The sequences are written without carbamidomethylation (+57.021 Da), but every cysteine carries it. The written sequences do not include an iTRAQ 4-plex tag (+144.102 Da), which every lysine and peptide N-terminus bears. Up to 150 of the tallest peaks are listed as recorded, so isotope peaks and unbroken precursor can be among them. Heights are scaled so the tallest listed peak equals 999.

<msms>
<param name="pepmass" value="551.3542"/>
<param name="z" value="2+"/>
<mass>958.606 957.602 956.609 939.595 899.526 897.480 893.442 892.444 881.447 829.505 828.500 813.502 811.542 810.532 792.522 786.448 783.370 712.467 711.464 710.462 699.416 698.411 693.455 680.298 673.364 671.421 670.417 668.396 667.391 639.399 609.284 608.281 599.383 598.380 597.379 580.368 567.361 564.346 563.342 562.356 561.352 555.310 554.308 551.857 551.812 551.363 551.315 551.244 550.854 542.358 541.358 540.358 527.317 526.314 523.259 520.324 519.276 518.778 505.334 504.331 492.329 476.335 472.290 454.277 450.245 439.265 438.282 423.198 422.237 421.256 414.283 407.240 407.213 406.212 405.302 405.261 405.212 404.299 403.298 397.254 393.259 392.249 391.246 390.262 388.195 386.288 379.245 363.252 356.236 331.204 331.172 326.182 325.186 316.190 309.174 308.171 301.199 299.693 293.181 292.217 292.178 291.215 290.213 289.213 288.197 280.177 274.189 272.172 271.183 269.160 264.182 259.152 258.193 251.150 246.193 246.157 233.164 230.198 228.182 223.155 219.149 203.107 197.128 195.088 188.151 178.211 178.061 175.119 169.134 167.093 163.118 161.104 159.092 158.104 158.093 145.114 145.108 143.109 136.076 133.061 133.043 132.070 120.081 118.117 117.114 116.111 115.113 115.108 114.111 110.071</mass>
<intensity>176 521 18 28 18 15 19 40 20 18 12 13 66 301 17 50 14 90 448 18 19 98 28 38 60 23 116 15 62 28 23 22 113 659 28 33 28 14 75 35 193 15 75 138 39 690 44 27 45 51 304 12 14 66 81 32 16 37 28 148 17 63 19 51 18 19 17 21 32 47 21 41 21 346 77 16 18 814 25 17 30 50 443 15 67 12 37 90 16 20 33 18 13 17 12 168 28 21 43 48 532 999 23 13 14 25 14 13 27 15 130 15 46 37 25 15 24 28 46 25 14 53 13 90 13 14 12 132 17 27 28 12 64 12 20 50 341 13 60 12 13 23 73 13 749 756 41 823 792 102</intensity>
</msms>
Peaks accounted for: 291.215 is y1 +K, 404.299 is y2 +L, 541.358 is y3 +H, 598.380 is y4 +G, 299.693 is y4^2, 711.464 is y5 +I, 356.236 is y5^2, 810.532 is y6 +V, 292.178 is b1 +F, 391.246 is b2 +V, 504.331 is b3 +I, 561.352 is b4 +G, 698.411 is b5 +H, 274.189 is y1-NH3, 386.288 is y2-H2O, 580.368 is y4-H2O, 397.254 is y6-NH3^2, 264.182 is a1, 363.252 is a2, 476.335 is a3, 670.417 is a5, 167.093 is internal GH-CO, 195.088 is internal GH, 223.155 is internal HL-CO, 251.150 is internal HL, 308.171 is internal IGH, 407.240 is internal VIGH, 421.256 is internal IGHL, 110.071 is imm H, 120.081 is imm F, 145.108 is whole tag, 114.111 is reporter ion, 115.108 is reporter ion, 115.113 is reporter ion, 116.111 is reporter ion, 117.114 is reporter ion, 118.117 is reporter ion+i, 292.217 is y1+i, 293.181 is b1+i, 309.174 is internal IGH+i, 392.249 is b2+i, 405.302 is y2+i, 505.334 is b3+i, 542.358 is y3+i, 562.356 is b4+i, 599.383 is y4+i, 671.421 is a5+i, 699.416 is b5+i, 712.467 is y5+i, 811.542 is y6+i
Suggested sequence: FVIGHLK
Confidence: near certain
Mods: only the fixed ones | Matched intensity: 69% | Bonds covered: 6 of 6 | Neutral mass: 1100.694 Da | Residues whose order the peaks leave open: none

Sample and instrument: Sample origin: Mus musculus. Recorded for this sample: material: sperm; itraq mix: Cmtm4 knockout and wild type. Proteins were digested with trypsin. Recorded on Q Exactive.